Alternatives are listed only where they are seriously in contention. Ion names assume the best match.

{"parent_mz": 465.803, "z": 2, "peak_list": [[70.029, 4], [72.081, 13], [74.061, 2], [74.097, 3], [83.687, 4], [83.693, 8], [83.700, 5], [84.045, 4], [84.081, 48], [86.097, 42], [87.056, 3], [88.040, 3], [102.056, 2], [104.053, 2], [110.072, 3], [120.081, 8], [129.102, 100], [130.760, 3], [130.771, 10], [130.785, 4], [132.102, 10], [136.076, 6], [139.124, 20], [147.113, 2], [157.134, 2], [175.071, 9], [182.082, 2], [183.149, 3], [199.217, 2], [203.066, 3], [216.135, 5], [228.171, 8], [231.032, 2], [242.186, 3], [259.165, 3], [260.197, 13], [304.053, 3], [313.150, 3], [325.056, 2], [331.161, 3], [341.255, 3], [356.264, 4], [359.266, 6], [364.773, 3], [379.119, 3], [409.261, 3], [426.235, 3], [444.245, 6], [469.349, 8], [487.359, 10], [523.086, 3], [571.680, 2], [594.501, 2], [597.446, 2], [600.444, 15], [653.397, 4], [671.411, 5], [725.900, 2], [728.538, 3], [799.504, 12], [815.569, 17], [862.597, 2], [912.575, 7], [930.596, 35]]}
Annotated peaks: {"132.102": "y1 +L", "260.197": "y2 +K", "359.266": "y3 +V", "487.359": "y4 +K", "600.444": "y5 +L", "728.538": "y6 +K", "364.773": "y6^2+", "815.569": "y7 +S", "203.066": "b2 +DS", "331.161": "b3 +K", "444.245": "b4 +L", "671.411": "b6 +KV", "799.504": "b7 +K", "242.186": "y2-H2O", "341.255": "y3-H2O", "469.349": "y4-H2O", "356.264": "y6-NH3^2+", "313.150": "b3-H2O", "426.235": "b4-H2O", "653.397": "b6-H2O", "88.040": "a1", "175.071": "a2", "930.596": "precursor", "72.081": "Imm-V", "84.081": "Imm-K-NH3", "86.097": "Imm-L/I"}
Assignment: DSKLKVKL
ID confidence: firm, 99%
Alternatives: none
Molecular formula: C42H79N11O12
Calculated mass: 929.5910 Da
Protein: Conserved oligomeric Golgi complex subunit 1 (COG1, Q8WTW3)
Protein positions: 522-529
Observed mass: 929.591 Da
Residues the ladder does not order: none

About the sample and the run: The sample material stems from Homo sapiens. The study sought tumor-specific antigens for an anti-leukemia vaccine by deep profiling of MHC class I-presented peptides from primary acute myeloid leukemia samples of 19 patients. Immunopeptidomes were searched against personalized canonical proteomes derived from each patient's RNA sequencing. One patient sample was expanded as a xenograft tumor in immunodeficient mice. About 98 million thawed leukemic blasts were snap-frozen. MHC class I peptides were immunopurified and analysed by label-free LC-MS/MS on a Q Exactive HF, mostly in two technical replicates per sample. Sample conditions: material: leukemic blasts; clinical group: acute myeloid leukemia; extract: MHC class I peptides. No enzymatic digestion preceded the measurement of these peptides. The peptides were measured on Q Exactive HF.